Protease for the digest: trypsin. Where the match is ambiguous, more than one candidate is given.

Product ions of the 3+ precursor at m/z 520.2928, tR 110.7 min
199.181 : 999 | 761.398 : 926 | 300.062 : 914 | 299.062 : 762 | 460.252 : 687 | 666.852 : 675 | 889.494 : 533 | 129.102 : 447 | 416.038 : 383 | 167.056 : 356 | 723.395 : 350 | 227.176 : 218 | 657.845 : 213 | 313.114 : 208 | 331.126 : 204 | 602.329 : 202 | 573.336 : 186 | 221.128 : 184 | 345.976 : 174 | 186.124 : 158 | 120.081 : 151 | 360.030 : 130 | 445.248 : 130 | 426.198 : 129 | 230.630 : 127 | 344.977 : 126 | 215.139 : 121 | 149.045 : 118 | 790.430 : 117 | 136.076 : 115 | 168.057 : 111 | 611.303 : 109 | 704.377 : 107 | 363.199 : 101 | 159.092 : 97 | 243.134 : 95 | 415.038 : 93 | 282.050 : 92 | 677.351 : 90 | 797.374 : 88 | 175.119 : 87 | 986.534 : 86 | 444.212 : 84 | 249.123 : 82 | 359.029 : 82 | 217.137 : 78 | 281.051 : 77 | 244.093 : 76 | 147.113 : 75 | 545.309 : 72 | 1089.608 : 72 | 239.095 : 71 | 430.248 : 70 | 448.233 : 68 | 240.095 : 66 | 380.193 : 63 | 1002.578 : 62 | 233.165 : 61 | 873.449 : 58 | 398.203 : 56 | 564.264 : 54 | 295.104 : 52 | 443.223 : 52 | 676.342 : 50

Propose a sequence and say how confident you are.
LIENSIKGMLPSTR, 99%

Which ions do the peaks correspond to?
y1 175.119
internal-KG 186.124
a2 199.181
internal-IE-CO 215.139
b2 227.176
y4²⁺ 230.630
internal-IE 243.134
internal-EN 244.093
internal-ENS-H2O 313.114
internal-ENS 331.126
y3 363.199
internal-IKGM 430.248
y4-NH3 443.223
internal-IENS 444.212
y8²⁺ 445.248
y4 460.252
y10²⁺ 545.309
y5 573.336
y11²⁺ 602.329
y12-H2O²⁺ 657.845
y12²⁺ 666.852
y6 704.377
y13²⁺ 723.395
y7 761.398
y8 889.494
b9 986.534
y9 1002.578
y10 1089.608